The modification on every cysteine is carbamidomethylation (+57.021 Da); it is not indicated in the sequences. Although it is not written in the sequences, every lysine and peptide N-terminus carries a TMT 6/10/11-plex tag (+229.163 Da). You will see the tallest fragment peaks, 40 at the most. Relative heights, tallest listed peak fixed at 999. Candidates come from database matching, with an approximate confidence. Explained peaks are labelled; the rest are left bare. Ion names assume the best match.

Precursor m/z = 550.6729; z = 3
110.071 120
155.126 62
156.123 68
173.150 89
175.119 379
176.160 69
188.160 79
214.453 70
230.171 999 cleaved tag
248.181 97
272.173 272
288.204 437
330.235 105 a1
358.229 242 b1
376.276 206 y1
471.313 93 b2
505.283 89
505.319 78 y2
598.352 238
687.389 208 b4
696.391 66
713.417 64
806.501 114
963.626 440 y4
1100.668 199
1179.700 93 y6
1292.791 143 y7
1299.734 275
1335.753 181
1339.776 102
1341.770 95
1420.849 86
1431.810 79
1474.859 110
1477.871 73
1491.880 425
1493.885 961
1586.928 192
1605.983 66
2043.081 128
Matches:
1. QLTDTKEK (near certain, 99%)
Modifications: only the fixed ones | Formula: C64[13C]12H131N14[15N]3O22 | Error: +0.0 ppm | Intensity explained: 33% | Bonds covered: 5 of 7 | Source protein: Intraflagellar transport protein 74 homolog (IFT74, Q96LB3) | Residues: 325-332 | Measured neutral mass: 1648.997 Da | Residues whose order the peaks leave open: T3-D4, T5-K6

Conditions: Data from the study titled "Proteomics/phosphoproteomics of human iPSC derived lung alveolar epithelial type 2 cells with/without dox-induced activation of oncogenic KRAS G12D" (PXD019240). The sample was taken from Homo sapiens. Experimental condition: strain: iPSC line with NKX2-1 GFP and SFTPC tdTomato reporters; material: iPSC-derived alveolar epithelial type 2 cells; genotype: doxycycline-inducible KRAS G12D in AAVS1; extract: whole proteome; tmt mix: doxycycline vs vehicle. Peptides were produced with trypsin as the protease. The spectra were recorded on Q Exactive HF-X. Peaks come from MaxQuant's processed lists, in which most multiply charged fragments are given as 1+.